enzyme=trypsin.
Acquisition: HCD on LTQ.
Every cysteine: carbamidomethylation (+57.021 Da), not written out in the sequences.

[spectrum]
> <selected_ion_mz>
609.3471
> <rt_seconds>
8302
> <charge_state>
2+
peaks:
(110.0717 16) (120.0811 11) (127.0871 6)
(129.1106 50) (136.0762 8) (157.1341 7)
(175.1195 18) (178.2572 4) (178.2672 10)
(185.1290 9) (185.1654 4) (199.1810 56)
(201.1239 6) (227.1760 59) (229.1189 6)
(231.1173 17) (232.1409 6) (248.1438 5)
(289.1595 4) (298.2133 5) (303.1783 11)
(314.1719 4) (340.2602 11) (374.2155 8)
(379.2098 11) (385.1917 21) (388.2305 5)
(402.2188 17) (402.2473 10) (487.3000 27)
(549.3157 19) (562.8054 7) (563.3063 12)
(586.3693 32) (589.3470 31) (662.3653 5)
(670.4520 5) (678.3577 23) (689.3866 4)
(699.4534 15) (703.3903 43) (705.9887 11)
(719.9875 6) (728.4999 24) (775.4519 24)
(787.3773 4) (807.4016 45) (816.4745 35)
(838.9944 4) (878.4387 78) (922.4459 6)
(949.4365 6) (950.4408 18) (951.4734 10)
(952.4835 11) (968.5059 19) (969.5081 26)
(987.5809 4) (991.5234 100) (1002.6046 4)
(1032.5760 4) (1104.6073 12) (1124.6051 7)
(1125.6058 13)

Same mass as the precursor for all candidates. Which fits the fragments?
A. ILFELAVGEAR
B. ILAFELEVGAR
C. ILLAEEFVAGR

Selected: C, ILLAEEFVAGR. Matched b and y ion counts: 4 for A, 7 for B and 12 for C.

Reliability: high, 99%
Peak annotations: 120.0811 = imm. F, 157.1341 = int. LA-CO, 175.1195 = y1, 185.1290 = int. LA, 199.1810 = a2, 227.1760 = b2, 232.1409 = y2, 298.2133 = int. LLA, 303.1783 = y3, 314.1719 = int. LAE, 340.2602 = b3, 402.2473 = y4, 549.3157 = y5, 678.3577 = y6, 807.4016 = y7, 878.4387 = y8, 991.5234 = y9, 1104.6073 = y10